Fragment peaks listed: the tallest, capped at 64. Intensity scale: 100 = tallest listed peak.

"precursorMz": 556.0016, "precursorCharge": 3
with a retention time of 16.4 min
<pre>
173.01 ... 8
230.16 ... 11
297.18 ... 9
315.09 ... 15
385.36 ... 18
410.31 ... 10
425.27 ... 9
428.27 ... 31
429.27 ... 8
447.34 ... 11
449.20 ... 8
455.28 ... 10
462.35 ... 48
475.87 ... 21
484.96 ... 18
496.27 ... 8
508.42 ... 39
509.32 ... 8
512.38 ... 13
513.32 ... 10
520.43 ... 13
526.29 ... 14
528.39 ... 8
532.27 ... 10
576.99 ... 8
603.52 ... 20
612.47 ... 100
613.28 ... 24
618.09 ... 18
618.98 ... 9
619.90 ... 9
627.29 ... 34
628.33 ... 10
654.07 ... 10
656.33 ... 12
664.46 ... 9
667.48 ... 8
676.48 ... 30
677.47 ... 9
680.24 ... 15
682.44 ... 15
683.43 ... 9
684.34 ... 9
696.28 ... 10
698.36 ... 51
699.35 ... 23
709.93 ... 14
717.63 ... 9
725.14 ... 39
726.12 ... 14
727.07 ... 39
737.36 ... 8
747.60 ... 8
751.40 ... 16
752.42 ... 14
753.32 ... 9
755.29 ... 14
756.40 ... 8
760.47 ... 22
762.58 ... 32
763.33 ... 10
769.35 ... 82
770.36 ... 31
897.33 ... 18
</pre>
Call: AAATKPAASKAAAKPLAK (99%)
Calculated mass: 1664.9937 Da; Mass error: -6.5 ppm; Share of listed intensity explained: 52%; Bonds covered: 11 of 17; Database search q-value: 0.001
Labelled peaks:
<pre>
173.01 ... 8 <n/a>
230.16 ... 11 <n/a>
297.18 ... 9 <n/a>
315.09 ... 15 <b4>
385.36 ... 18 <b9++ or y8++>
410.31 ... 10 <n/a>
425.27 ... 9 <n/a>
428.27 ... 31 <y4>
429.27 ... 8 <y4 M+1>
447.34 ... 11 <n/a>
449.20 ... 8 <b10++ or y9++>
455.28 ... 10 <n/a>
462.35 ... 48 <n/a>
475.87 ... 21 <b11-H2O++>
484.96 ... 18 <b11++ or y15+++>
496.27 ... 8 <n/a>
508.42 ... 39 <n/a>
509.32 ... 8 <n/a>
512.38 ... 13 <n/a>
513.32 ... 10 <n/a>
520.43 ... 13 <b12++>
526.29 ... 14 <n/a>
528.39 ... 8 <y11++>
532.27 ... 10 <n/a>
576.99 ... 8 <n/a>
603.52 ... 20 <n/a>
612.47 ... 100 <y13++>
613.28 ... 24 <n/a>
618.09 ... 18 <n/a>
618.98 ... 9 <n/a>
619.90 ... 9 <n/a>
627.29 ... 34 <y6>
628.33 ... 10 <y6 M+1>
654.07 ... 10 <n/a>
656.33 ... 12 <n/a>
664.46 ... 9 <n/a>
667.48 ... 8 <n/a>
676.48 ... 30 <y14++>
677.47 ... 9 <n/a>
680.24 ... 15 <n/a>
682.44 ... 15 <n/a>
683.43 ... 9 <n/a>
684.34 ... 9 <n/a>
696.28 ... 10 <n/a>
698.36 ... 51 <y7>
699.35 ... 23 <y7 M+1>
709.93 ... 14 <n/a>
717.63 ... 9 <n/a>
725.14 ... 39 <b16++>
726.12 ... 14 <n/a>
727.07 ... 39 <y15++>
737.36 ... 8 <n/a>
747.60 ... 8 <n/a>
751.40 ... 16 <n/a>
752.42 ... 14 <n/a>
753.32 ... 9 <n/a>
755.29 ... 14 <n/a>
756.40 ... 8 <n/a>
760.47 ... 22 <b17++>
762.58 ... 32 <y16++>
763.33 ... 10 <n/a>
769.35 ... 82 <y8 or b9>
770.36 ... 31 <n/a>
897.33 ... 18 <b10>
</pre>

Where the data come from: Sample species: Pseudomonas putida KT2440. Sample conditions: strain: KT2440; material: soluble cell lysate, Ni-Sepharose eluate; treatment: His6-PhaF bait pull-down; medium: M63 nitrogen-limited minimal medium with 15 mM sodium octanoate; time: 24 hours; extract: Ni-Sepharose affinity elution. The enzyme used for digestion was trypsin. Peptides were fragmented with CID and the spectra were recorded on LTQ Orbitrap Velos. Fragment tolerance: 0.5 m/z.